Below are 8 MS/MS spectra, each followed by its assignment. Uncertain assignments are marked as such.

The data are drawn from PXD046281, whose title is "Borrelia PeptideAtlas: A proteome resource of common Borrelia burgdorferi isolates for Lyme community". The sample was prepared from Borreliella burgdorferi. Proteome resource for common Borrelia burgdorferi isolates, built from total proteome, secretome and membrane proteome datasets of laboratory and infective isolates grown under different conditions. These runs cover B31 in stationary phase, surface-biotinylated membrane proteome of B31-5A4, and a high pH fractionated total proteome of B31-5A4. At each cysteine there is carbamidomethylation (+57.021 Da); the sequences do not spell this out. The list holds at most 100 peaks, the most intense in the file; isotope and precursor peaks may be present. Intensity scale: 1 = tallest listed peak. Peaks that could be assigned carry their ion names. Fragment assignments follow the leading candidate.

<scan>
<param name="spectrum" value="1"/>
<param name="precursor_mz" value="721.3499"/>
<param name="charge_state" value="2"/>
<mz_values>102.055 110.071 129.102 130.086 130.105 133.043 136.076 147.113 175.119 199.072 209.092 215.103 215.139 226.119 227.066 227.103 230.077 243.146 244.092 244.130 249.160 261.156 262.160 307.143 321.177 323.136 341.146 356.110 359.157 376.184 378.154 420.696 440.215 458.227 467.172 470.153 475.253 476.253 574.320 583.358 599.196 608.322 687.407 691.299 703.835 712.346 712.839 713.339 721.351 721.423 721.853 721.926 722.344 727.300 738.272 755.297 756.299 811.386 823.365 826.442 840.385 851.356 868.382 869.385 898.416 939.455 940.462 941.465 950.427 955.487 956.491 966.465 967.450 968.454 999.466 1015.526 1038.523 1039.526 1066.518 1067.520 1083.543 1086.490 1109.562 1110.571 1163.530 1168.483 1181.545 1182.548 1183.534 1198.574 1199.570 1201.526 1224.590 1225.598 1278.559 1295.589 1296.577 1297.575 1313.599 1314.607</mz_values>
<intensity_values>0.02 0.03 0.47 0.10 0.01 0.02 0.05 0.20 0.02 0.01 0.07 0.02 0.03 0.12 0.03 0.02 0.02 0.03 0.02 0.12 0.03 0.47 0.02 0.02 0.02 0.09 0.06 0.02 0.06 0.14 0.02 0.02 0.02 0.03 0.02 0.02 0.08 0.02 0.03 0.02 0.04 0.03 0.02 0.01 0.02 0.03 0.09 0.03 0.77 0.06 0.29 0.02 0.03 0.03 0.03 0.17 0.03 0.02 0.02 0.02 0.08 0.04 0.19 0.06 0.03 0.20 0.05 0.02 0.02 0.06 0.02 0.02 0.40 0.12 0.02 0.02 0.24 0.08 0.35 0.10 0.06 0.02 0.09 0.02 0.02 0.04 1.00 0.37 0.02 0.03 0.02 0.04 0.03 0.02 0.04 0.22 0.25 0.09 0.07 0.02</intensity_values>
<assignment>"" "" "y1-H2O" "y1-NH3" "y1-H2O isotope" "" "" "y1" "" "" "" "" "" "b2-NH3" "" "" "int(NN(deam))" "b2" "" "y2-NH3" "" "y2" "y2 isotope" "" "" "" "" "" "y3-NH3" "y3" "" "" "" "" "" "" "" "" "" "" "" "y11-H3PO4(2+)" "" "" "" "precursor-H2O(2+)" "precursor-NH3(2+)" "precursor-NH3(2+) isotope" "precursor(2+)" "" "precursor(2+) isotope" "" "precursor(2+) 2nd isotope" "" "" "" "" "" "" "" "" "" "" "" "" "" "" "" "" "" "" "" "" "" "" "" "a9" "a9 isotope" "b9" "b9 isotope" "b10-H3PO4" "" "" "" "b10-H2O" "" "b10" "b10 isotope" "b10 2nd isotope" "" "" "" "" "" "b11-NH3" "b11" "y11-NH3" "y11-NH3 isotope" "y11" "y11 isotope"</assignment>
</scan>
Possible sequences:
  KNST(ph)VIKTNN(deam)NK: 0.45
  KNS(ph)TVIKTNN(deam)NK: 0.35
Same sequence; the site is what is uncertain.

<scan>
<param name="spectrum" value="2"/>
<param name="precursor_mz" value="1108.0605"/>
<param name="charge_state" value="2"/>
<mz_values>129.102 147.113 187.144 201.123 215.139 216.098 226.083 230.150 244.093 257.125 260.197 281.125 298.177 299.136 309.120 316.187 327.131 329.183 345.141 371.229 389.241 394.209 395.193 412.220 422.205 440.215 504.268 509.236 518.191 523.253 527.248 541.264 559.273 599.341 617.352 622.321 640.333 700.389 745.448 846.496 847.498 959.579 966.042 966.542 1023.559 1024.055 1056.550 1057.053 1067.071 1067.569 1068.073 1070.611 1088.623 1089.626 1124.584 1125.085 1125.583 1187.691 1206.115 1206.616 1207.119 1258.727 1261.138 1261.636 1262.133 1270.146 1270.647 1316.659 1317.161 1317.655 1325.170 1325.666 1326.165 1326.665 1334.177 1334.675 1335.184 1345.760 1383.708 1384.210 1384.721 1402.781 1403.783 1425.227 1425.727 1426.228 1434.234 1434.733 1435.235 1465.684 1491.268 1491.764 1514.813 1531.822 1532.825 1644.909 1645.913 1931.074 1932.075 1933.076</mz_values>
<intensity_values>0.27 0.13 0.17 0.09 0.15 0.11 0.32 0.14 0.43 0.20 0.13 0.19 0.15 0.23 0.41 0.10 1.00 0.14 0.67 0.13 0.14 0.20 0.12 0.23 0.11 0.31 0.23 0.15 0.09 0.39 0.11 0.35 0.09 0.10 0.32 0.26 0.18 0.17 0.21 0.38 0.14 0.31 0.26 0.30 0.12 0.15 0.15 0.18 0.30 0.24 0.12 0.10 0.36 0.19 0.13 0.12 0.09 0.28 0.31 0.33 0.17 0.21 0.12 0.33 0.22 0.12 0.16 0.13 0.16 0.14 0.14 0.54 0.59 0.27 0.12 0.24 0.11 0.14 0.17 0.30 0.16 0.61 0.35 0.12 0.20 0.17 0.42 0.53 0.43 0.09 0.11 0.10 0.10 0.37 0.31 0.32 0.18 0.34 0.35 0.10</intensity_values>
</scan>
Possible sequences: unassigned

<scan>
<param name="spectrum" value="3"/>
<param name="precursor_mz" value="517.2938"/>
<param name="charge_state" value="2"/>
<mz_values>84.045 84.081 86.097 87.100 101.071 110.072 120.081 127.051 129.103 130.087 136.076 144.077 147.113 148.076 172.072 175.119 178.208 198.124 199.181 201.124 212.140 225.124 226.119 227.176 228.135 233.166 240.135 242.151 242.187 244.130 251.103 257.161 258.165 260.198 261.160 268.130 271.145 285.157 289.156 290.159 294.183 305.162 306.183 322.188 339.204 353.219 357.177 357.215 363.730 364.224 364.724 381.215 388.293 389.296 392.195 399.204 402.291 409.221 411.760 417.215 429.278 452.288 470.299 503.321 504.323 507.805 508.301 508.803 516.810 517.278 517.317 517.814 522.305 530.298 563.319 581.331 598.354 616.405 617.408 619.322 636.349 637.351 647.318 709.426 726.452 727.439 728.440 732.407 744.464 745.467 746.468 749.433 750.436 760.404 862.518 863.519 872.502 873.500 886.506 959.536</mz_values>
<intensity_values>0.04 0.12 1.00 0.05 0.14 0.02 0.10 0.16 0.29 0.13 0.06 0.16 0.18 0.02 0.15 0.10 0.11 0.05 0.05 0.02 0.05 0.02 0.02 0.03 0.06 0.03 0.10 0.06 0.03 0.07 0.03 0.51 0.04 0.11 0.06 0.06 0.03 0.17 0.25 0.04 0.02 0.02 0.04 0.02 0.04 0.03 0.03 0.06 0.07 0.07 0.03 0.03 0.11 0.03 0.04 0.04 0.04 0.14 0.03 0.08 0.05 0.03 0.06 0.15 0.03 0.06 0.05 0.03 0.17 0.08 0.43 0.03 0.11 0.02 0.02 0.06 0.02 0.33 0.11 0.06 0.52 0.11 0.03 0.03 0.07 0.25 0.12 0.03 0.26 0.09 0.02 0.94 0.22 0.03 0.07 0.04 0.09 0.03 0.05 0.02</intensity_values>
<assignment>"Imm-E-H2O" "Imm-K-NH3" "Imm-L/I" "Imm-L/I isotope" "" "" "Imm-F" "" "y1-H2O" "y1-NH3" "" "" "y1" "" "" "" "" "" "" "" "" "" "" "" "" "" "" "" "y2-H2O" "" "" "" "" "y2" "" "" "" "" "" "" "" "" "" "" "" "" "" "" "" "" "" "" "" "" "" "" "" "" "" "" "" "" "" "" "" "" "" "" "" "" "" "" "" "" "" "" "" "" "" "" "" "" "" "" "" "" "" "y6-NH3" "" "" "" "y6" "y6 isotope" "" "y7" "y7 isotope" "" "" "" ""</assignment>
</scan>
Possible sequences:
  (ac)-EIFREGLK: 0.90
Elemental formula: C47H76N12O14
Share of listed intensity explained: 32%
Cleavages seen: 4 of 7
Order not fixed by the main ion series: F3-G6

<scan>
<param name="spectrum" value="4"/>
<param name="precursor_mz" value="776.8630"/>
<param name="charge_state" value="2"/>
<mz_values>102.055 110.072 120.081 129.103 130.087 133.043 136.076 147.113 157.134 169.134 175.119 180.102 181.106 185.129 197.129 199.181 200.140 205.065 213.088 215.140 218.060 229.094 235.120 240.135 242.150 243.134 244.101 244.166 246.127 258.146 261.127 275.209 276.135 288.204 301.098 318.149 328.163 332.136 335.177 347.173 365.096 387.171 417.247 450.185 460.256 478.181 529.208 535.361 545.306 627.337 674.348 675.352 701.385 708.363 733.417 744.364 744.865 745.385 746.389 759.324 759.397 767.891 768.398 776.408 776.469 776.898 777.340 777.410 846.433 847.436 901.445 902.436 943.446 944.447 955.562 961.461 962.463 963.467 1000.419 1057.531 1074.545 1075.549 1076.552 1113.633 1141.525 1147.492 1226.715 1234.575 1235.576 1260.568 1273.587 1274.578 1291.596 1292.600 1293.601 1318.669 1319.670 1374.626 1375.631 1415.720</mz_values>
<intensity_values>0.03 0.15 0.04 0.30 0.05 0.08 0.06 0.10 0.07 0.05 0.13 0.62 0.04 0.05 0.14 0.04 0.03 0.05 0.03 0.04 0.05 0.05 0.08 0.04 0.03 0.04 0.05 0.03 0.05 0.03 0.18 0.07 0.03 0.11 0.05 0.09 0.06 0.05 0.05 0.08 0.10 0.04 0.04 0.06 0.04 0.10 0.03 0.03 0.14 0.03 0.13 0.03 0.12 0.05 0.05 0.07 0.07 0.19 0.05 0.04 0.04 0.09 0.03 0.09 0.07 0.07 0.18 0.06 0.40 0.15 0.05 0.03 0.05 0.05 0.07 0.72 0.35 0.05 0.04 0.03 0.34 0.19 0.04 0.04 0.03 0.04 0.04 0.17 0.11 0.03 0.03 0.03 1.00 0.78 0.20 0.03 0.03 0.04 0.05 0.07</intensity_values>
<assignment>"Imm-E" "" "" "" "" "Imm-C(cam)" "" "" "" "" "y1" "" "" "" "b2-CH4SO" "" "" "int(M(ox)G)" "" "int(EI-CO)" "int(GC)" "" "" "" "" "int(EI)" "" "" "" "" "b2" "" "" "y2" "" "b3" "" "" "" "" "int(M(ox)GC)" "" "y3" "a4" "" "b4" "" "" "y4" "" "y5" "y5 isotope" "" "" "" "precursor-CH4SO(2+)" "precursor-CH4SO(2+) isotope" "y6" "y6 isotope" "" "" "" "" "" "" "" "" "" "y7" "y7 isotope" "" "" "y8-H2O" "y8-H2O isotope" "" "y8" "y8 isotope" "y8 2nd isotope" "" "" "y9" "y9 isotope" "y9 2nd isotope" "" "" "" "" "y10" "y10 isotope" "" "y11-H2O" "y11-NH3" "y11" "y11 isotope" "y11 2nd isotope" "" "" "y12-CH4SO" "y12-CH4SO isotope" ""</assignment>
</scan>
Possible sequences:
  IM(ox)GCIDTAEQEIR with an M+1 precursor: 0.99
Elemental formula: C62H106N18O24S2
Share of listed intensity explained: 63%
Cleavages seen: 11 of 12
Order not fixed by the main ion series: I1-M2

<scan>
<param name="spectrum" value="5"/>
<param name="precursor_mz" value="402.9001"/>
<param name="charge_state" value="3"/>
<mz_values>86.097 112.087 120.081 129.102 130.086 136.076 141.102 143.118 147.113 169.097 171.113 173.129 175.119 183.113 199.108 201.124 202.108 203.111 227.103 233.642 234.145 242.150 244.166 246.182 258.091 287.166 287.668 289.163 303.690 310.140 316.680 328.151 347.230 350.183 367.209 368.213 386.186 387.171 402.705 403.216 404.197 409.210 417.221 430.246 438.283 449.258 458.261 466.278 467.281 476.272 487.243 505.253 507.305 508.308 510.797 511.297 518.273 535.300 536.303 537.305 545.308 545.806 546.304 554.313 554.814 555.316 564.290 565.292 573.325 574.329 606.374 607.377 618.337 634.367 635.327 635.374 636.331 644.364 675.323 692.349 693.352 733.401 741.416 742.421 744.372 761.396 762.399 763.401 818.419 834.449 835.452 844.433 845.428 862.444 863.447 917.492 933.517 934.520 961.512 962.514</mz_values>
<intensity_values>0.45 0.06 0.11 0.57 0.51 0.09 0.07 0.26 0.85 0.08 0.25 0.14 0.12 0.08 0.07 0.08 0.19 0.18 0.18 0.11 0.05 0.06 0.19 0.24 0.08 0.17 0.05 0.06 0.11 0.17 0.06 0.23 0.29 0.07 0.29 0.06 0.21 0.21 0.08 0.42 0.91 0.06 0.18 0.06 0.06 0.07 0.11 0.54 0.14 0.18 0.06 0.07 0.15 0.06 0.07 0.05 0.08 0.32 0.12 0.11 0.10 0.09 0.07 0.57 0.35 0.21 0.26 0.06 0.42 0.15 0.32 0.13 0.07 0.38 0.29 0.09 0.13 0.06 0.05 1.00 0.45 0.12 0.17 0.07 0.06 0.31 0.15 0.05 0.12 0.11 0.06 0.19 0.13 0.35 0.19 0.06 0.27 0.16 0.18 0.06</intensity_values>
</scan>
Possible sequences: none found

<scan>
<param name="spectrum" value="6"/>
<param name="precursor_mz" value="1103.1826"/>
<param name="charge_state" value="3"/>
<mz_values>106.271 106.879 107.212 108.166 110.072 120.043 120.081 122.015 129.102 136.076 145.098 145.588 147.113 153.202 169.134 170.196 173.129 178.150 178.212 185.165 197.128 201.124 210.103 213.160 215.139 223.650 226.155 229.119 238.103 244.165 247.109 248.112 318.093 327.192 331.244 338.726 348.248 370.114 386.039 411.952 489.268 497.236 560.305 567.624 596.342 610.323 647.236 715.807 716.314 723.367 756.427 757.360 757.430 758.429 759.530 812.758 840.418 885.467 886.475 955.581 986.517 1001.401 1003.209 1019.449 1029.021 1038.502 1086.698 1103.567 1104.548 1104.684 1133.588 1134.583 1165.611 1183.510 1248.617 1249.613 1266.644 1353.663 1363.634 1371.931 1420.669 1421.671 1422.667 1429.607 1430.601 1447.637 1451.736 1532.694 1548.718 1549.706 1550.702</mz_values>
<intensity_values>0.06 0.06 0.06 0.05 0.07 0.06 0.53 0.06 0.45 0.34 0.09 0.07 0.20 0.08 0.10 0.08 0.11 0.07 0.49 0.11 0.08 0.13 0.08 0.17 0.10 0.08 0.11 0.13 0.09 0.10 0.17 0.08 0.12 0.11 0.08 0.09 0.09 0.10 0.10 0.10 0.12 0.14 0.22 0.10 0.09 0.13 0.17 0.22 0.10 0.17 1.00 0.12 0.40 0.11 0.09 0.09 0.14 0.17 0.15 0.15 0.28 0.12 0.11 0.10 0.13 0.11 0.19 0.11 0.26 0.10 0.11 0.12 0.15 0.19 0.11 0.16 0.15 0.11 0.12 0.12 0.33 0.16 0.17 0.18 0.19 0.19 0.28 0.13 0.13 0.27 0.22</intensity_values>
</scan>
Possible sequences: no reliable match

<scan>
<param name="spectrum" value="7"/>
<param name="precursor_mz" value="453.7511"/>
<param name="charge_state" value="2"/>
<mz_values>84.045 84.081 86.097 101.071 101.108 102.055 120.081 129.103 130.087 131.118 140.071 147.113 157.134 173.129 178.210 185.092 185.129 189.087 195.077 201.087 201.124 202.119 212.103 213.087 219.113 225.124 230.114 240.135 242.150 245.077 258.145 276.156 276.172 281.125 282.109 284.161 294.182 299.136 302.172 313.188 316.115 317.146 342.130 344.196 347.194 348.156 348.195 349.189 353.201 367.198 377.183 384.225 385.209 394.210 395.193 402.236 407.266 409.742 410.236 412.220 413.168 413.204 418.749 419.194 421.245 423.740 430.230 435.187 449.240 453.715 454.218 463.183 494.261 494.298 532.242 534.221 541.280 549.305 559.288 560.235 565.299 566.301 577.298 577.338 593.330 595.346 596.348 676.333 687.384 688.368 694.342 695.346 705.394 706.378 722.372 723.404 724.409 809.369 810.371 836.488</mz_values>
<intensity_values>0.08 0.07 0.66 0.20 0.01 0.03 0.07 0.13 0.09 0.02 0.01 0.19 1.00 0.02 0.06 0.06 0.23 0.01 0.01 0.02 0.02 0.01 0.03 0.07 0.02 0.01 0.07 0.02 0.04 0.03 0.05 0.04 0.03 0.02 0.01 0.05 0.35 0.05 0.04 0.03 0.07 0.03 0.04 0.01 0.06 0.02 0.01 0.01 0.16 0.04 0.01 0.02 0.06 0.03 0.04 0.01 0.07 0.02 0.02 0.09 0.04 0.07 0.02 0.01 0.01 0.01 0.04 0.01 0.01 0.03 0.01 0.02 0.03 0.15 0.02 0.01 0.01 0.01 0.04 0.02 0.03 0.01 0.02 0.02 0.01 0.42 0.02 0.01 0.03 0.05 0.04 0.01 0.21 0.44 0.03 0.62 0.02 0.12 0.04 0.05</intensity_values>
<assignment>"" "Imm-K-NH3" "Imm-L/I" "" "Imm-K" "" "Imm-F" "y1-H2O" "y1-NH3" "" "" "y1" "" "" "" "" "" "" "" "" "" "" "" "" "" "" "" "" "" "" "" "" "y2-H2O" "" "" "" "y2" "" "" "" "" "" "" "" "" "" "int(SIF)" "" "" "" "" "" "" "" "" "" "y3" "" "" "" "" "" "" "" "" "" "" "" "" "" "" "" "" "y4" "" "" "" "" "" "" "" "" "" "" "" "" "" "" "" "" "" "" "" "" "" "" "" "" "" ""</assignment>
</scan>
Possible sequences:
  (ac)-RN(deam)VSIFK: 0.85
  (ac)-RNVSIFK with an M+1 precursor: 0.05
The 1 Da shift has two readings: isotope or deamidation.
Elemental formula: C41H67N11O12
Share of listed intensity explained: 24%
Cleavages seen: 4 of 6
Order not fixed by the main ion series: R1-V3

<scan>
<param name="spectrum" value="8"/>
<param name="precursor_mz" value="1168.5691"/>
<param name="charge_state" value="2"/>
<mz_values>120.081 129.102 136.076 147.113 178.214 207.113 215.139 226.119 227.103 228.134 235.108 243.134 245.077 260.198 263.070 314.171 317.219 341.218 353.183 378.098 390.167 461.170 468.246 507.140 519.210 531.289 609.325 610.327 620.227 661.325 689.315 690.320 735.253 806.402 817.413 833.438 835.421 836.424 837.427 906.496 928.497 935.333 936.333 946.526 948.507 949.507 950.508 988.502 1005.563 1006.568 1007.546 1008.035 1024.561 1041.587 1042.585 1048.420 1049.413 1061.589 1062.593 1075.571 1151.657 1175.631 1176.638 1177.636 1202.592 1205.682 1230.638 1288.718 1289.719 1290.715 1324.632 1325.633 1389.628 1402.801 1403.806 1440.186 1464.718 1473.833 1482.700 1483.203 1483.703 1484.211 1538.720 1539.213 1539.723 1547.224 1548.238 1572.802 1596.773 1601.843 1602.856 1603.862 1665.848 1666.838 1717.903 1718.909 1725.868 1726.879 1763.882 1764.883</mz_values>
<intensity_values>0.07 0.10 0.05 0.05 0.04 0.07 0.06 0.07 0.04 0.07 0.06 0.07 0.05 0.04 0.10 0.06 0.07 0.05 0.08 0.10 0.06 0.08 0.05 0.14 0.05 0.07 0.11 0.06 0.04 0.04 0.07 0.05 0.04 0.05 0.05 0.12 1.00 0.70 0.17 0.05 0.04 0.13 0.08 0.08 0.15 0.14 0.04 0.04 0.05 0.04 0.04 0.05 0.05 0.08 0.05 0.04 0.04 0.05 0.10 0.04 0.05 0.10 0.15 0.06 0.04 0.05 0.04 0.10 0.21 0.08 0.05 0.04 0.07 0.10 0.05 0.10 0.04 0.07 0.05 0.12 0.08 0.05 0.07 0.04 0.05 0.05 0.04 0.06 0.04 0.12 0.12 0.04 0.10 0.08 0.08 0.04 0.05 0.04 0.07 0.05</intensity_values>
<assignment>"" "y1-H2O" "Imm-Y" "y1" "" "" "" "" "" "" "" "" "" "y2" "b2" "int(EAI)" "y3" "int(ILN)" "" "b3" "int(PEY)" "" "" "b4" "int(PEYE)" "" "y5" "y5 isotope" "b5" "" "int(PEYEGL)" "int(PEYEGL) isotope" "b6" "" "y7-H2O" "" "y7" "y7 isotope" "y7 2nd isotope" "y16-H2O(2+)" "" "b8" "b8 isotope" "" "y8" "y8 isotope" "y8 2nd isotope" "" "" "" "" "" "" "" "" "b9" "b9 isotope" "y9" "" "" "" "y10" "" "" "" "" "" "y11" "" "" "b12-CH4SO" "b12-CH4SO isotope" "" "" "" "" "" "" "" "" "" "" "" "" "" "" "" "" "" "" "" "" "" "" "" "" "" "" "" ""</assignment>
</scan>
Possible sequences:
  M(ox)DDELDEAILNLIPEYEGLK: 0.99
Elemental formula: C102H162N22O38S
Share of listed intensity explained: 49%
Cleavages seen: 15 of 19
Order not fixed by the main ion series: M1-D2, E7-A8, P14-E15, Y16-E17